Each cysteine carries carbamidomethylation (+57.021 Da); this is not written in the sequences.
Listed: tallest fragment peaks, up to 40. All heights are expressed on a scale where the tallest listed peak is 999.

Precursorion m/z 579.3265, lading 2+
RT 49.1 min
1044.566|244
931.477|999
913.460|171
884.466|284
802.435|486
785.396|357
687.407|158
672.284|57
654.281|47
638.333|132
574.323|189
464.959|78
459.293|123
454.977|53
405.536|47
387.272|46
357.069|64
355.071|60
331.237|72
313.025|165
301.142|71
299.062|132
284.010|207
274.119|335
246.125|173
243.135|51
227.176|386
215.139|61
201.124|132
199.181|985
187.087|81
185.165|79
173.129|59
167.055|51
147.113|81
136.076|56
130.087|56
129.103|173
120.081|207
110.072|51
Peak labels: 147.113 (y1+ +K), 331.237 (y3+ +AL), 459.293 (y4+ +Q), 574.323 (y5+ +D), 687.407 (y6+ +L), 802.435 (y7+ +D), 931.477 (y8+ +E), 1044.566 (y9+ +L), 227.176 (b2+ +LL), 129.103 (y1-H2O+), 130.087 (y1-NH3+), 785.396 (y7-NH3+), 913.460 (y8-H2O+), 199.181 (a2+), 215.139 (internal LE-CO), 243.135 (internal LE)
Best hit: LLEDLDQALK
Match probability: 0.99
Alternatives: n/a
Modifications: none
Chemical formula: C51H88N12O18
Calculated mass: 1156.6340 Da
Error: +3.9 ppm
Intensity explained: 63%
Species: Homo sapiens
Measured neutral mass: 1156.638 Da

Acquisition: Origin (species): Homo sapiens. Peptides were fragmented with HCD.